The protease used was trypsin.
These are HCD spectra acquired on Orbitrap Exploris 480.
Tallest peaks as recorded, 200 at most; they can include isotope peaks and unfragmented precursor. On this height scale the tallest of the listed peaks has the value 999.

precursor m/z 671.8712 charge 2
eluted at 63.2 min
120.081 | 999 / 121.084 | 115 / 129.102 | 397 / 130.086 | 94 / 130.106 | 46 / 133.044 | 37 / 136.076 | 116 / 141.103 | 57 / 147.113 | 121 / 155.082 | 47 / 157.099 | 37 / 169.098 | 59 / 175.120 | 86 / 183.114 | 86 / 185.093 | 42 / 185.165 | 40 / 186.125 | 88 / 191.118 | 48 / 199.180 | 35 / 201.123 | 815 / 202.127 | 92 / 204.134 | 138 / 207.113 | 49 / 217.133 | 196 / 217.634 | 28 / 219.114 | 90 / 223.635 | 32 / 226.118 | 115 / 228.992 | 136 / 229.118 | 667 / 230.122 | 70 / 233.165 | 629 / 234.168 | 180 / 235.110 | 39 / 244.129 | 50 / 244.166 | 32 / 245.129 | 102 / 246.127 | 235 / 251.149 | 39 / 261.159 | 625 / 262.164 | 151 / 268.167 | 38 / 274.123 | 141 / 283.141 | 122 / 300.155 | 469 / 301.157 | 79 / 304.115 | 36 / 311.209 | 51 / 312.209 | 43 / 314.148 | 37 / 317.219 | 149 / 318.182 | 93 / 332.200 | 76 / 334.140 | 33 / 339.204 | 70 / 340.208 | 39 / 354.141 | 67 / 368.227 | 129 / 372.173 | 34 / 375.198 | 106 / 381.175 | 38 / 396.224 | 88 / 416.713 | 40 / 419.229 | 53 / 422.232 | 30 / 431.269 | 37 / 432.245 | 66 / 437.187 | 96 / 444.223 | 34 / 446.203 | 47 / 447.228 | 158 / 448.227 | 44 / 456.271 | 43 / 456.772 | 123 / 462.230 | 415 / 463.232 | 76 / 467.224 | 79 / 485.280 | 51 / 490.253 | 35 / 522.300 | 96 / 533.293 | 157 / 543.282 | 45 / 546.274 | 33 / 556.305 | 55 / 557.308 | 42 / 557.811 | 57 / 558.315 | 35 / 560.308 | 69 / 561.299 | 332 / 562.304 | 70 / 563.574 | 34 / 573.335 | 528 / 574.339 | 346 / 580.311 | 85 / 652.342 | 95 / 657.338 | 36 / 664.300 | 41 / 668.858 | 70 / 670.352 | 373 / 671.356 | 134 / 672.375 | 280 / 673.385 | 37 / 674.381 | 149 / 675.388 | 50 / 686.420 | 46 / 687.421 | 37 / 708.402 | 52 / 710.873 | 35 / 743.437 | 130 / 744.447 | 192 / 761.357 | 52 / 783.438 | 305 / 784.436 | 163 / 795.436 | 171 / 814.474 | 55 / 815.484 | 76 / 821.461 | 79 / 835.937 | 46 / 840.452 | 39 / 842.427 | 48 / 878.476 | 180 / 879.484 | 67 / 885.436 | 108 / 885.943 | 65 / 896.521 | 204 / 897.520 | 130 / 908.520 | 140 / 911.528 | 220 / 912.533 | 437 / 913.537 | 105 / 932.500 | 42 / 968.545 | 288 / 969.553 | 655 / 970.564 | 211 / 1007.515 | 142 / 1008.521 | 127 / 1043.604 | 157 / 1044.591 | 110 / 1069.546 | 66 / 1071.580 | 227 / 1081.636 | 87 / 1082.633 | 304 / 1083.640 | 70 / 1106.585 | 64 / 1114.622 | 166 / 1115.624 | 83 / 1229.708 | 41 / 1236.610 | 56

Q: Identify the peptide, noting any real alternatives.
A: {"DLAFLIHTDLGK": "confident, 99%"}

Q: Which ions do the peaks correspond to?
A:
- 120.081: F immonium
- 201.123: a2
- 229.118: b2
- 300.155: b3
- 129.102: y1-18
- 561.299: b10-18(2+)
- 783.438: y7
- 896.521: y8
- 1114.622: y10
- 784.436: y7 M+1
- 447.228: b4
- 1043.604: y9
- 533.293: y5
- 317.219: y3
- 204.134: y2
- 897.520: y8 M+1
- 147.113: y1
- 121.084: F immonium M+1
- 522.300: y9(2+)
- 652.342: y6-18
- 130.086: y1-17
- 202.127: a2 M+1
- 186.125: y2-18
- 1115.624: y10 M+1
- 301.157: b3 M+1
- 467.224: internal IHTD
- 332.200: internal LAF
- 230.122: b2 M+1
- 560.308: b5
- 354.141: internal HTD
- 432.245: y4
- 557.811: y10(2+)
- 419.229: a4
- 130.106: y1-18 M+1
- 448.227: b4 M+1
- 558.315: y10(2+) M+1
Likely co-fragmented peptide: IFLGPAGIPLSTR, 2+, precursor 671.40. Ions: y1 175.120, b2 261.159, y5 573.335, y6 686.420, y7 743.437, y8 814.474, y9 911.528, y11 1081.636